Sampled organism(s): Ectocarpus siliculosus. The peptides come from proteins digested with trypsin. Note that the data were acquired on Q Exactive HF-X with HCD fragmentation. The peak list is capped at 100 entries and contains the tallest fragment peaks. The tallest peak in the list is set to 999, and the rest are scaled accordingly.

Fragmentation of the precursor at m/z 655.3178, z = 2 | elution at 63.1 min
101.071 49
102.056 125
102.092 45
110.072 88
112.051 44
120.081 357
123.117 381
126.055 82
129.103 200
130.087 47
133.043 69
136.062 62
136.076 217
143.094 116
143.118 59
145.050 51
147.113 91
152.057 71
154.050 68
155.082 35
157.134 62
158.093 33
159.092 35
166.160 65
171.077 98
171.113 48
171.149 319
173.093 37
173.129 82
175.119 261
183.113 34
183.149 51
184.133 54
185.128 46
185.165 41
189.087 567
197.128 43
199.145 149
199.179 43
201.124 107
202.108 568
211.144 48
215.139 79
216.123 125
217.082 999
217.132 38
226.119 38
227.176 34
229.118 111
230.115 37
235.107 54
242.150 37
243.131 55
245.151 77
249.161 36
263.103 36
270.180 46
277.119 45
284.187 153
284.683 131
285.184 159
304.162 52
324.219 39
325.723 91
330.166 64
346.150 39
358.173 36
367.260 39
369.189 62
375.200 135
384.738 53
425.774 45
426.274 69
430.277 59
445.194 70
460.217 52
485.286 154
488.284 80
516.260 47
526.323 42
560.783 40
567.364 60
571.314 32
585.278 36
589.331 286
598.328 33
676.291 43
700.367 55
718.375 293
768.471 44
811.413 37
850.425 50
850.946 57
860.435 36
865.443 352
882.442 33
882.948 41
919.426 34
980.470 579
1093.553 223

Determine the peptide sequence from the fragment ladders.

A neutral mass of 1308.621 Da follows from the precursor at m/z 655.3178 with charge 2+.

y ladder (C-terminus first), start = water + proton (19.018):
y1 175.119: +156.101 = R
y2 304.162: +129.043 = E
y3 375.200: +71.038 = A
y4 488.284: +113.084 = L/I
y5 589.331: +101.047 = T
y6 718.375: +129.044 = E
y7 865.443: +147.068 = F
y8 980.470: +115.027 = D
y9 1093.553: +113.083 = L/I
Delta (MH+ - last y): 216.08 = a gap that may be D + T, or E + S (this step gives no order)

Reading from the N-terminal end, the b series starts at a proton (1.007):
b2 217.082: +216.075 = a gap that may be D + T, or E + S (this step gives no order)
b3 330.166: +113.084 = L/I
b4 445.194: +115.028 = D

These singly charged ions give only part of the sequence: {216.075}LDFETLAER. I and L are not distinguished.

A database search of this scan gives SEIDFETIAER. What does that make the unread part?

Gap 216.075 -> SE (216.075)
Calculated mass 1308.620 Da; observed 1308.621 Da.

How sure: very strong, 99%
Assignments:
102.056	imm. E
120.081	imm. F
157.134	int IA-CO
158.093	y1-NH3
175.119	y1
185.128	int IA
189.087	a2
197.128	int TI-H2O
201.124	int ID-CO
215.139	int TI
217.082	b2
229.118	int ID
235.107	int DF-CO
263.103	int DF
277.119	int FE
304.162	y2
330.166	b3
358.173	y3-NH3
375.200	y3
445.194	b4
488.284	y4
589.331	y5
700.367	y6-H2O
718.375	y6
865.443	y7
980.470	y8
1093.553	y9